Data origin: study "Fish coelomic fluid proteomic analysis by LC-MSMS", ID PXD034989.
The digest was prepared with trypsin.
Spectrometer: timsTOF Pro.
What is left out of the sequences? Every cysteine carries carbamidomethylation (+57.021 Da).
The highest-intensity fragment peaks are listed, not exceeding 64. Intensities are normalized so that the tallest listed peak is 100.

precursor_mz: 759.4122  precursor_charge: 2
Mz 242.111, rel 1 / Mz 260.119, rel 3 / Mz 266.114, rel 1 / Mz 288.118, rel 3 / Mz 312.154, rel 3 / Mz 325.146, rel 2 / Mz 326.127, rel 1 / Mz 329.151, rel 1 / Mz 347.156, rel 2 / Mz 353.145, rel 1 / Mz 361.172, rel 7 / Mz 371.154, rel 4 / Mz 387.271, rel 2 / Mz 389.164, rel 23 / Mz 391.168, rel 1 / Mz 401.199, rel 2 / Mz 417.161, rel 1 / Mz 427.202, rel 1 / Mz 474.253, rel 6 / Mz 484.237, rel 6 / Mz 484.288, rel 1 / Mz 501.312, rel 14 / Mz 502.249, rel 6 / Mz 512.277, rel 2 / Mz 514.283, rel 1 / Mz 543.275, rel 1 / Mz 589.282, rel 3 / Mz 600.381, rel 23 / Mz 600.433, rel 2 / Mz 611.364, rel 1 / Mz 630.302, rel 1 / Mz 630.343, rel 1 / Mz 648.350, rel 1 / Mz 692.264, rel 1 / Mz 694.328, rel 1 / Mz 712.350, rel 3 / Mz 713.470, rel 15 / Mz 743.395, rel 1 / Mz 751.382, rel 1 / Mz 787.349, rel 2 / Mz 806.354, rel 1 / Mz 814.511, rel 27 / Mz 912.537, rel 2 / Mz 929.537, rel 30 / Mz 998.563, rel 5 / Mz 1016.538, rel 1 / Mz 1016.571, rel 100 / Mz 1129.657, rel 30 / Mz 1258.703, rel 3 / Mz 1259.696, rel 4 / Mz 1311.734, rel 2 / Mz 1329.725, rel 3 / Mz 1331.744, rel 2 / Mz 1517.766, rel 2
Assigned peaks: y3+ 387.271 | y4+ 501.312 | y5+ 600.381 | y6+ 713.470 | y7+ 814.511 | y8+ 929.537 | y9+ 1016.571 | y10+ 1129.657 | y11+ 1258.703 | y12+ 1329.725 | b4+ 389.164 | b5+ 502.249 | b6+ 589.282 | y4-NH3+ 484.288 | y9-H2O+ 998.563 | y12-H2O+ 1311.734 | b3-H2O+ 242.111 | b4-H2O+ 371.154 | b5-H2O+ 484.237 | b8-H2O+ 787.349 | a4+ 361.172 | a5+ 474.253 | SAE internal 288.118 | SAEI internal 401.199
Putative IDs:
  TSAEISDTIVNIVR, high
Mods: none | Formula: C64H112N18O24 | Error: +0.1 ppm | Intensity explained: 87% | Observed mass: 1516.810 Da | Residues the ladder does not order: T1-S2, I12-R14